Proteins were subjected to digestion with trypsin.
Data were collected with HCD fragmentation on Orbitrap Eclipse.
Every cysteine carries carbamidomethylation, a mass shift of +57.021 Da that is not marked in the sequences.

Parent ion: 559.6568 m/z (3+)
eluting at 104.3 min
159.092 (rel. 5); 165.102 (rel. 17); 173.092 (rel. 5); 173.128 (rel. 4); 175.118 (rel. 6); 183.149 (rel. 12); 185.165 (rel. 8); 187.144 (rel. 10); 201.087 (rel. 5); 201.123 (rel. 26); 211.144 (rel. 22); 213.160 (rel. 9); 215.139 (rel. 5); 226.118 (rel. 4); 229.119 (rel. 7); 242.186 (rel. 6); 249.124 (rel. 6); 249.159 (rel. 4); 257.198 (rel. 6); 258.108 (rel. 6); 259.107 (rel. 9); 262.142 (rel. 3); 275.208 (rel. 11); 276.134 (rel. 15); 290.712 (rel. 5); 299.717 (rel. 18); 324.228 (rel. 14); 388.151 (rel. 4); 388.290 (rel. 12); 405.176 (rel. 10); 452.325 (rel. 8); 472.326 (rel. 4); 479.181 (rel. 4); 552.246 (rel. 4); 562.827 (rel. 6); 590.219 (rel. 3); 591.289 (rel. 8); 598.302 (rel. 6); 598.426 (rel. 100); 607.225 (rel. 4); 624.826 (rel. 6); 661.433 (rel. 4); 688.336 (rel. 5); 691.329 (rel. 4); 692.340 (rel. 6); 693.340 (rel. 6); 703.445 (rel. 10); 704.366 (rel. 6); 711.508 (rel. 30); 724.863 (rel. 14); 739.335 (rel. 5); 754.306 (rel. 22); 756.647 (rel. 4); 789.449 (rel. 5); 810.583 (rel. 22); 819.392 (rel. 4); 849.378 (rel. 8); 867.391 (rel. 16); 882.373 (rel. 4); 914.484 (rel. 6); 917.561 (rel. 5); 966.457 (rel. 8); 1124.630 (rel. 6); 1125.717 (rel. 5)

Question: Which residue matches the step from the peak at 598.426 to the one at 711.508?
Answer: Observed difference: 113.082. Matching residue: leucine or isoleucine (L/I). Residue mass: 113.084.

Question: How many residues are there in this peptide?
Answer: A total of 14 residues.

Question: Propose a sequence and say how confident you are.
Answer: FQEFSDIVIPLIKK
Chance of being right: 99%

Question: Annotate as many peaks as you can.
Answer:
m/z 598.426: y5
m/z 711.508: y6
m/z 201.123: int. DI-28
m/z 754.306: b6
m/z 211.144: int. IP
m/z 810.583: y7
m/z 299.717: y5^2
m/z 867.391: b7
m/z 276.134: b2
m/z 324.228: int. IPL
m/z 183.149: int. IP-28
m/z 388.290: y3
m/z 275.208: y2
m/z 405.176: b3
m/z 259.107: b2-17
m/z 213.160: int. IV
m/z 452.325: int. PLIK
m/z 849.378: b7-18
m/z 185.165: int. IV-28
m/z 966.457: b8
m/z 229.119: int. DI
m/z 258.108: int. QE
m/z 242.186: int. IK
m/z 257.198: y2-18
m/z 1125.717: y10
m/z 552.246: b4
m/z 388.151: b3-17

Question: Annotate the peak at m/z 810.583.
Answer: m/z 810.583 is identified as y7, representing the last 7 residues (VIPLIKK), charge 1+.